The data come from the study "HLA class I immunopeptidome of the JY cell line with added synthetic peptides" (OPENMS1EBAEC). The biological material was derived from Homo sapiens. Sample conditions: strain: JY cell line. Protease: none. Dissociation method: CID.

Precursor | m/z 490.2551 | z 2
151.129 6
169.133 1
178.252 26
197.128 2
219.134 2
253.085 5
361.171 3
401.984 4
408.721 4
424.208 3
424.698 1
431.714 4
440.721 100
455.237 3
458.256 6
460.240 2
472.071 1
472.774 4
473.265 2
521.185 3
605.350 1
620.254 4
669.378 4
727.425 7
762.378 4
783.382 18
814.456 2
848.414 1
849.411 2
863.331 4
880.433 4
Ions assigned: 169.13 is a2; 197.13 is b2; 253.09 is y2; 408.72 is y8-64(2+); 431.71 is y8-18(2+); 440.72 is y8(2+); 458.26 is prec-64(2+); 727.43 is b7; 783.38 is y7; 814.46 is b8; 880.43 is y8
Best match: VPGGRFISM(ox)
Conf.: high, 99%
Molecular formula: C43H70N12O12S
Error: -0.0 ppm
Intensity explained: 65%
Bonds covered: 4 of 8
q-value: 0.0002
From protein: EEF1A lysine methyltransferase 4 (EEF1AKMT4, P0DPD7)
Location: 166-174